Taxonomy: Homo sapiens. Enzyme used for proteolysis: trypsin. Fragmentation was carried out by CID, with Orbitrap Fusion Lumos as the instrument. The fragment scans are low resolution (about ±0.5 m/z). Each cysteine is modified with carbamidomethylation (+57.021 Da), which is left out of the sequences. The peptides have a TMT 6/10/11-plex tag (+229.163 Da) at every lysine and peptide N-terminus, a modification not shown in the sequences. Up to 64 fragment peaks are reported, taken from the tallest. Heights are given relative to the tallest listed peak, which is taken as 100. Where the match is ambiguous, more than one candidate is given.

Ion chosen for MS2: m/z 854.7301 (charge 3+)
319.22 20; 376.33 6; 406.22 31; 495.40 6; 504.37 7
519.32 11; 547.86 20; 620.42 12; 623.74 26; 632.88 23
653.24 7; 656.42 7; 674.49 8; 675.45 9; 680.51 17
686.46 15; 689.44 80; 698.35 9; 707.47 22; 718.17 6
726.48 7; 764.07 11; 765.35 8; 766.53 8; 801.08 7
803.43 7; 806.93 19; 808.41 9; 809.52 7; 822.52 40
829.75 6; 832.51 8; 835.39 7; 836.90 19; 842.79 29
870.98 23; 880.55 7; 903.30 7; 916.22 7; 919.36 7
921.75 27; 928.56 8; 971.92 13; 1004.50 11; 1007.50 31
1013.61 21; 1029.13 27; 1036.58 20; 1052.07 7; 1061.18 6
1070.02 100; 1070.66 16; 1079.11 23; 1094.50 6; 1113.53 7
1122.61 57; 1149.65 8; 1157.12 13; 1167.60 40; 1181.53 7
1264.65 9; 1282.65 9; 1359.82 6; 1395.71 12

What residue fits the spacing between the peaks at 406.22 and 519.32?
The interval measures 113.10 and matches leucine or isoleucine (L/I), residue mass 113.08.

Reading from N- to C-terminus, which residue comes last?
Arginine [R].

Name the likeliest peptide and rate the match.
MDSEDSISSTIMDVDSTISSGR
Chance of being right: 0.99

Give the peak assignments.
ion	m/z
y3	319.22
y4	406.22
y5	519.32
y6	620.42
y7	707.47
y8	822.52
y10	1036.58
y11	1167.60
b7	1007.50
b8	1094.50
b8++	547.86
b9	1181.53
b10	1282.65
b11	1395.71
b11++	698.35
b12++	764.07
b14++	870.98
b15++	928.56
b16++	971.92
b18++	1079.11
b19++	1122.61
y11-H2O	1149.65
b10-H2O	1264.65
b17-H2O++	1013.61
b18-H2O++	1070.02
b19-H2O++	1113.53
b20-H2O++	1157.12
b11-H2O++ or y7-H2O	689.44

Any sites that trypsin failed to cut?
None.

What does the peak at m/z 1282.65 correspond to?
Peak at m/z 1282.65, assigned b10: the first 10 residues (MDSEDSISST), charge 1+.